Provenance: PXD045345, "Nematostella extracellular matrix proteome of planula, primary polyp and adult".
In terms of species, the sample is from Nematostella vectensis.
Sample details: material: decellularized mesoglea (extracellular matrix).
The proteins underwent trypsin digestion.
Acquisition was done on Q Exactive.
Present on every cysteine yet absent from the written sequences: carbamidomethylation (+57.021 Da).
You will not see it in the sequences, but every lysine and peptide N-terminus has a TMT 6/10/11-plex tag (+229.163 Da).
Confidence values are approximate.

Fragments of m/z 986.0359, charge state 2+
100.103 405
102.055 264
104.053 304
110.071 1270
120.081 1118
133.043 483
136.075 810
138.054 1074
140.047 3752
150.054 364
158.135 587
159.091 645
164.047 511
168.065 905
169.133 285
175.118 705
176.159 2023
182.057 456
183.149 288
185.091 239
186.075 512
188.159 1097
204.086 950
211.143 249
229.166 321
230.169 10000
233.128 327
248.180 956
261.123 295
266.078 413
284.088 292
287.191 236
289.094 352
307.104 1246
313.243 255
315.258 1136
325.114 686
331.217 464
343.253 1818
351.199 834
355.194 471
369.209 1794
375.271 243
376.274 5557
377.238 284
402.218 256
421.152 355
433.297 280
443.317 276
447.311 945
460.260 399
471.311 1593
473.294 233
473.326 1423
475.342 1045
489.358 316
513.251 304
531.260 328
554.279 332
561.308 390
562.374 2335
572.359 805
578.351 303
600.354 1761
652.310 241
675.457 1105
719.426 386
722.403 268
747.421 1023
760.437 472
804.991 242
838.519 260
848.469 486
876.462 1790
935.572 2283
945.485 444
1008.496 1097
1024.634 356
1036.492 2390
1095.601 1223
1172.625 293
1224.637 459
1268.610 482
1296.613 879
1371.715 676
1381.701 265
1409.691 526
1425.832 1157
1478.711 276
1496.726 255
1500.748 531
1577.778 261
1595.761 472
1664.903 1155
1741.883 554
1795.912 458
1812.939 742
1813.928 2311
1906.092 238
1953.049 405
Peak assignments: 376.274 = y_1, 475.342 = y_2, 562.374 = y_3, 675.457 = y_4, 838.519 = y_5, 935.572 = y_6, 1095.601 = y_7, 1224.637 = y_8, 1371.715 = y_9, 1500.748 = y_10, 343.253 = b_1, 471.311 = b_2, 600.354 = b_3, 747.421 = b_4, 876.462 = b_5, 1036.492 = b_6, 1296.613 = b_8, 1409.691 = b_9, 1496.726 = b_10, 1478.711 = b_10-18, 1577.778 = b_11-18, 315.258 = a_1, 443.317 = a_2, 572.359 = a_3, 719.426 = a_4, 848.469 = a_5, 1008.496 = a_6, 1268.610 = a_8, 1381.701 = a_9, 421.152 = int(CPY), 102.055 = imm. E, 120.081 = imm. F, 133.043 = imm. C(cam), 136.075 = imm. Y, 230.169 = intact tag
Interpretation: LQEFECPYLSVK
ID confidence: secure, 99%
Mods: only the fixed ones
Theoretical neutral mass: 1970.0589 Da
Precursor error: -0.8 ppm
Matched intensity: 53%
Bond coverage: 11 of 11
Organism: Nematostella vectensis
Order not fixed by the main ion series: none